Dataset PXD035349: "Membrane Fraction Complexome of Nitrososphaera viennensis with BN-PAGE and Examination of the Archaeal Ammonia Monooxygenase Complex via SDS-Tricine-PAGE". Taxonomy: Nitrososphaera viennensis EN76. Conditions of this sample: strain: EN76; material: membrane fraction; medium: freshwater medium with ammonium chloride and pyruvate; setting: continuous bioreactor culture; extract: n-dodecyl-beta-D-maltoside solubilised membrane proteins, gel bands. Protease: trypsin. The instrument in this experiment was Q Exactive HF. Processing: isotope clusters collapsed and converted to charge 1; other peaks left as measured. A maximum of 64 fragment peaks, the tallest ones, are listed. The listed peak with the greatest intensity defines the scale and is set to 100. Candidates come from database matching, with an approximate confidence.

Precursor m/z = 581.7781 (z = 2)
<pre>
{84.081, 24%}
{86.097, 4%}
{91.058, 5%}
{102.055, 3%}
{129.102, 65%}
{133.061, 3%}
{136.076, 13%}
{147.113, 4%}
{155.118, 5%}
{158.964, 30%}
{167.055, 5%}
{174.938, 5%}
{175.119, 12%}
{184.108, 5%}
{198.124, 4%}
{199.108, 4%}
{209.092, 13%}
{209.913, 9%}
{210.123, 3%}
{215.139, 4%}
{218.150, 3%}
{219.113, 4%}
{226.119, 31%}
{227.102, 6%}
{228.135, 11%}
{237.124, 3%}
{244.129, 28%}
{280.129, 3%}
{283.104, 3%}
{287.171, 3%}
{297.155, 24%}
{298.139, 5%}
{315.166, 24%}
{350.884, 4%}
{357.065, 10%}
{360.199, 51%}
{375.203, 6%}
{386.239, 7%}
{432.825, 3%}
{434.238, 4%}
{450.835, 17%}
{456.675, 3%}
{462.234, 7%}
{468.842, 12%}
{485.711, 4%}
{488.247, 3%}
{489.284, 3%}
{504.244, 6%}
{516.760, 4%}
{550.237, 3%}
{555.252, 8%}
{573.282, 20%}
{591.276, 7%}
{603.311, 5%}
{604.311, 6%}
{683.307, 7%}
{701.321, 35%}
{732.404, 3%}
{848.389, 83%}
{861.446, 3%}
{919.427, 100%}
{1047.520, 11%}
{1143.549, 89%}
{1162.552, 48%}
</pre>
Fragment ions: 175.119 [y1]; 360.199 [y3]; 701.321 [y6]; 848.389 [y7]; 919.427 [y8]; 1047.520 [y9]; 244.129 [b2]; 315.166 [b3]; 462.234 [b4]; 591.276 [b5]; 555.252 [y5-NH3]; 683.307 [y6-H2O]; 226.119 [b2-H2O]; 227.102 [b2-NH3]; 297.155 [b3-H2O]; 298.139 [b3-NH3]; 287.171 [a3]; 434.238 [a4]; 1162.552 [parent]; 219.113 [int AF]; 84.081 [immonium K-NH3]; 102.055 [immonium E]
Match: DKAFEPDGQR
Certainty: 99%
Could also be: none close
Modifications: none; Molecular formula: C49H75N15O18; Precursor error: +0.2 ppm; Share of listed intensity explained: 56%; Bonds covered: 7 of 9; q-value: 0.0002; Measured neutral mass: 1161.542 Da